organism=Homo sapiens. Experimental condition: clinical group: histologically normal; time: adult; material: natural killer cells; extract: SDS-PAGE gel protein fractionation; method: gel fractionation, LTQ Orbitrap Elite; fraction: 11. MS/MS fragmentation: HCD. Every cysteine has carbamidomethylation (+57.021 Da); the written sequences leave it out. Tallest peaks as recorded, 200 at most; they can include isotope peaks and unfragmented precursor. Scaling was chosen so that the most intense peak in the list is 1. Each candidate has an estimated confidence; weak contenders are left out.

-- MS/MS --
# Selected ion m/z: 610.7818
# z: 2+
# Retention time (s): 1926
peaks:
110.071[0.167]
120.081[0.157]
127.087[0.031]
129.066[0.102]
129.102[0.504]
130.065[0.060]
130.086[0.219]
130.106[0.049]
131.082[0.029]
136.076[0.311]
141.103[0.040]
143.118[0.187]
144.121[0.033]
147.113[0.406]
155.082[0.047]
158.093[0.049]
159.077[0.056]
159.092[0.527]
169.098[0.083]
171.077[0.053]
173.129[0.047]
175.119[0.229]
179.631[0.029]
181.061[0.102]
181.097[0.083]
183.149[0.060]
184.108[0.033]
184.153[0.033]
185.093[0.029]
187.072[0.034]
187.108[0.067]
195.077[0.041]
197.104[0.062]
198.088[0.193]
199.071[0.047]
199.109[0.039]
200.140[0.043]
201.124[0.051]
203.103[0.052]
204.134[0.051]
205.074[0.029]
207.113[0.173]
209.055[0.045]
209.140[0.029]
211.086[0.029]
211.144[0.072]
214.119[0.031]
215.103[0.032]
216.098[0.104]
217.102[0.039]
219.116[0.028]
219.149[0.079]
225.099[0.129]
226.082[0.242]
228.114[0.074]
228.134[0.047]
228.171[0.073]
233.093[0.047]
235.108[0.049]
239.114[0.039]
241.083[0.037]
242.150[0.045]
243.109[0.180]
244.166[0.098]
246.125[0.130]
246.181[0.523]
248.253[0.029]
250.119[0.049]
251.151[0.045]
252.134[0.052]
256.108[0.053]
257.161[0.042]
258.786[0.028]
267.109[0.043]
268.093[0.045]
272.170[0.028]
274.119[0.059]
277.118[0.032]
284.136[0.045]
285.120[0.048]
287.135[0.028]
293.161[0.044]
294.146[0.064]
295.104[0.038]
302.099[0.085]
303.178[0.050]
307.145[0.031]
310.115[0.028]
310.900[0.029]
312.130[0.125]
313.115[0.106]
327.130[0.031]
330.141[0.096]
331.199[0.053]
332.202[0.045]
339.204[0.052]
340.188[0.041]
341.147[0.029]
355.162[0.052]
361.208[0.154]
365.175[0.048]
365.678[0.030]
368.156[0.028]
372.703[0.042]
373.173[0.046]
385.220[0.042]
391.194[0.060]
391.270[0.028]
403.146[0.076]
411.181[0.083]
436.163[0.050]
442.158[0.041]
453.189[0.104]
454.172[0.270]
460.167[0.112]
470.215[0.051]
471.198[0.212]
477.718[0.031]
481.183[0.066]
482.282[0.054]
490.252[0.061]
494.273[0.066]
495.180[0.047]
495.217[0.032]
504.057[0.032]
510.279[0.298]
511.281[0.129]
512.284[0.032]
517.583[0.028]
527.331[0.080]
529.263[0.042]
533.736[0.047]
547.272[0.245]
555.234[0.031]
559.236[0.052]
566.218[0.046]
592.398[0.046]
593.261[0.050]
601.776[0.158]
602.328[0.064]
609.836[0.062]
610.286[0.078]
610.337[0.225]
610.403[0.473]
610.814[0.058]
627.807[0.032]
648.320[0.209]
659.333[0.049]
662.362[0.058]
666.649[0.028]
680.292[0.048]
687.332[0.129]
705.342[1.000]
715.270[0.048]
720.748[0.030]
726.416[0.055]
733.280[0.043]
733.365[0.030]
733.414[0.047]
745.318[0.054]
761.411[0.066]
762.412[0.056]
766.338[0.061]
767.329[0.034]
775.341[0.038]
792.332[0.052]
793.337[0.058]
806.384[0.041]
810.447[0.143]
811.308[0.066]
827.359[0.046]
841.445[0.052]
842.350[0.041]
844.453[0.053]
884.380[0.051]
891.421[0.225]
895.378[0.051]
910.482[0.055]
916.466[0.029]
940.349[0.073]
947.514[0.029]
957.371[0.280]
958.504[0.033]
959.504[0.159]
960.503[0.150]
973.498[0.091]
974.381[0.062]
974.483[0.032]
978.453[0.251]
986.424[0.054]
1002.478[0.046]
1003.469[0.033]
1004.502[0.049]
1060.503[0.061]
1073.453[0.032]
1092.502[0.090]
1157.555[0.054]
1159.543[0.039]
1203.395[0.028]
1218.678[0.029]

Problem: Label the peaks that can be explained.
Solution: y1 +K at 147.113 | y2 +V at 246.181 | y3 +D at 361.208 | y4 +E at 490.252 | y5 +G at 547.272 | y6 +T at 648.320 | y7 +G at 705.342 | y8 +W at 891.421 | y9 +S at 978.453 | y10 +N at 1092.502 | b2 +QN at 243.109 | b3 +S at 330.141 | y1-H2O at 129.102 | y1-NH3 at 130.086 | y2-H2O at 228.171 | y5-H2O at 529.263 | y7-H2O at 687.332 | b2-H2O at 225.099 | b2-NH3 at 226.082 | b3-H2O at 312.130 | b3-NH3 at 313.115 | b5-H2O at 555.234 | b8-H2O at 842.350 | b9-H2O at 957.371 | precursor-H2O 2+ at 601.776 | int(GT-CO) at 131.082 | int(GT) at 159.077 | int(GE) at 187.072 | int(DV-CO) at 187.108 | int(GTG-H2O) at 198.088 | int(DV) at 215.103 | int(GTG) at 216.098 | int(SW-CO) at 246.125 | int(SW-H2O) at 256.108 | int(SW) at 274.119 | int(GED) at 302.099 | int(TGED) at 403.146 | immonium W at 159.092 | y1-H2O isotope at 130.106 | int(GTG) isotope at 217.102

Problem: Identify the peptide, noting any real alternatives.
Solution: QNSWGTGEDVK
Match confidence: almost certain

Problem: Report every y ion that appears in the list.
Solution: y1, y2, y3, y4, y5, y6, y7, y8, y9 and y10.

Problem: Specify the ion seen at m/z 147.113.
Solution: The signal at m/z 147.113 corresponds to y1, namely the last residue (K), charge 1+.

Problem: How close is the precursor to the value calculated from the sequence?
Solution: The calculated m/z is 610.7807, so the error is +1.7 ppm.